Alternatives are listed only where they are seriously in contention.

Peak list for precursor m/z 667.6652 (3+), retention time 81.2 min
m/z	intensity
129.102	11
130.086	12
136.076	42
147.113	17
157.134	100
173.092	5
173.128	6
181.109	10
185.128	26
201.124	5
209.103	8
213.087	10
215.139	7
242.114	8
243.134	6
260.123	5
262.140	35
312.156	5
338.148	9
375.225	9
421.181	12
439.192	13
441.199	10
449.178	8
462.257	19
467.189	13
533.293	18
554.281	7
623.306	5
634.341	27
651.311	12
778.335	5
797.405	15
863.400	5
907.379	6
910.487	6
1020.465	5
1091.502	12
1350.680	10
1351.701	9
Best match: ALEEAHPDVELYTASIDK [0.99]
Elemental formula: C88H137N21O32
Error: -0.0 ppm
Share of listed intensity explained: 90%
Backbone bonds with an ion: 10 of 17
From protein: Uracil phosphoribosyltransferase (upp, B4EY88)
Position in protein: 168-185
Taxon: Proteus mirabilis
Neutral mass: 1999.974 Da
Assigned peaks: 147.113 -> y1+; 262.140 -> y2+; 375.225 -> y3+; 462.257 -> y4+; 533.293 -> y5+; 634.341 -> y6+; 797.405 -> y7+; 910.487 -> y8+; 1350.680 -> y12+; 185.128 -> b2+; 651.311 -> b6+; 1091.502 -> b10+; 129.102 -> y1-H2O+; 130.086 -> y1-NH3+; 157.134 -> a2+; 173.092 -> TA internal; 173.128 -> SI-CO internal; 181.109 -> AH-CO internal; 201.124 -> SI internal; 209.103 -> AH internal; 213.087 -> PD internal; 215.139 -> LE-CO internal; 242.114 -> TAS-H2O internal; 243.134 -> LE internal; 260.123 -> TAS internal; 312.156 -> PDV internal; 338.148 -> EAH internal; 421.181 -> AHPD internal; 441.199 -> PDVE internal; 467.189 -> EEAH internal; 554.281 -> PDVEL internal; 136.076 -> immonium Y

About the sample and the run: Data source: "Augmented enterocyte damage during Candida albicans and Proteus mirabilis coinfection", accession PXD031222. Organisms in this study: Candida albicans and Proteus mirabilis HI4320. Sample details: strain: HI4320; medium: KBM cell culture medium; treatment: none (unconditioned medium); time: 5 h. Protein cleavage by trypsin. The mass spectrometer was Q Exactive HF.